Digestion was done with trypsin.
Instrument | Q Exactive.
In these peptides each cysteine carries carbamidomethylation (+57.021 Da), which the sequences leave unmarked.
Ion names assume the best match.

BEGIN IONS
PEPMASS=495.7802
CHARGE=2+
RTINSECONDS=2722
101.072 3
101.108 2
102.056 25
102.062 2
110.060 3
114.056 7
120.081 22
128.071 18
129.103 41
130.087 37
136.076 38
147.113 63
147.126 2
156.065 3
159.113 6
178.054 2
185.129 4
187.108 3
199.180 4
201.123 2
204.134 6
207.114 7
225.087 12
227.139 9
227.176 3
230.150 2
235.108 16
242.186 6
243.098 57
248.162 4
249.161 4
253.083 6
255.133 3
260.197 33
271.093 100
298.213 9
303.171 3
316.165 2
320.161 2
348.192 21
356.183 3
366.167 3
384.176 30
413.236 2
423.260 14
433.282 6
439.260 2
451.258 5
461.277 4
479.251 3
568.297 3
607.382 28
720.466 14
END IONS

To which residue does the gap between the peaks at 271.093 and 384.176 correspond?
The residue mass of leucine or isoleucine (L/I) is 113.084, which matches the gap of 113.083.

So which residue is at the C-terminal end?
K = lysine.

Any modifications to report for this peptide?
Yes, record an acetaldehyde adduct on the N-terminus.

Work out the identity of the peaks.
- y1, 147.113
- y2, 260.197
- y3, 423.260
- y5, 607.382
- y6, 720.466
- b1, 156.065
- b2, 271.093
- b3, 384.176
- b5, 568.297
- y1-18, 129.103
- y1-17, 130.087
- y2-18, 242.186
- b2-18, 253.083
- b3-18, 366.167
- b4-18, 479.251
- a1, 128.071
- a2, 243.098
- a3, 356.183
- internal-IA, 185.129
- internal-LI-28, 199.180
- internal-AY-28, 207.114
- internal-LI, 227.176
- internal-AY, 235.108
- internal-LIA, 298.213
- internal-IAY, 348.192
- internal-LIAY, 461.277
- Imm-K, 101.108
- Imm-E, 102.056
- Imm-Y, 136.076

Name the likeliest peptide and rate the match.
(+26)-EDLIAYLK
Confidence: 0.90

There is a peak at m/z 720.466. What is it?
The m/z 720.466 peak is y6, meaning the last 6 residues (LIAYLK), charge 1+.

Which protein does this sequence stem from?
Cytochrome c (CYCS, P62894, Bos taurus), residues 93 to 100; the same sequence is also encoded elsewhere (other genes: 1).

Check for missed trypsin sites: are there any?
No missed cleavages.

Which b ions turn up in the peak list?
b1, b2, b3 and b5.